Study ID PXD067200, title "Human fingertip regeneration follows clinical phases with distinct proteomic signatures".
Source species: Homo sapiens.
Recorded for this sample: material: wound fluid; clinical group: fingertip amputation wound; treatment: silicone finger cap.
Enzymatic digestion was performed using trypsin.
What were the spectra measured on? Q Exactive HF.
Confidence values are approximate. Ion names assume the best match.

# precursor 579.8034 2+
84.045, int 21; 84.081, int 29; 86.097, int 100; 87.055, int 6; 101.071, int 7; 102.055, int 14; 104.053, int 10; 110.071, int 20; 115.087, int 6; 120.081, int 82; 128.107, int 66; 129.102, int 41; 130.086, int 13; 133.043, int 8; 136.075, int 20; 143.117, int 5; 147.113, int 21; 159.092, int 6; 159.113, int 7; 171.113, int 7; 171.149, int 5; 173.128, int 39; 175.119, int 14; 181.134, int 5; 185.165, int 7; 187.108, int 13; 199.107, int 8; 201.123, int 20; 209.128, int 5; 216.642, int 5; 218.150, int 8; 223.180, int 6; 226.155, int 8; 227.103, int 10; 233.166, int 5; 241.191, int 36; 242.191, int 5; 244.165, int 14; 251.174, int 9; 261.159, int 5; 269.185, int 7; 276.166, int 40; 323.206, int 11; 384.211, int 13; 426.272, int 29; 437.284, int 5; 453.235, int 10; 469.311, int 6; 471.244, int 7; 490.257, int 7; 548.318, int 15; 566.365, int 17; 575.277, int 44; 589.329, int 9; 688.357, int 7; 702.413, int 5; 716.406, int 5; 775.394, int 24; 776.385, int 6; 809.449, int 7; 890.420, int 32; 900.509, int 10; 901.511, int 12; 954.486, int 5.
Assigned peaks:
mz,ion
175.119,y_1+
276.166,y_2+
575.277,y_5+
688.357,y_6+
775.394,y_7+
890.420,y_8+
269.185,b_2+
384.211,b_3+
471.244,b_4+
251.174,b_2-H2O+
453.235,b_4-H2O+
128.107,a_1+
241.191,a_2+
86.097,Imm-L/I
Interpretation: (ac)-LLDSLPSDTR (probable, 85%)
Formula: C49H83N13O19; Calculated mass: 1157.5928 Da; Precursor error: -0.5 ppm; Source protein: Plasma protease C1 inhibitor (SERPING1, P05155); Position in protein: 277-286; Protein's organism: Homo sapiens; Measured neutral mass: 1157.592 Da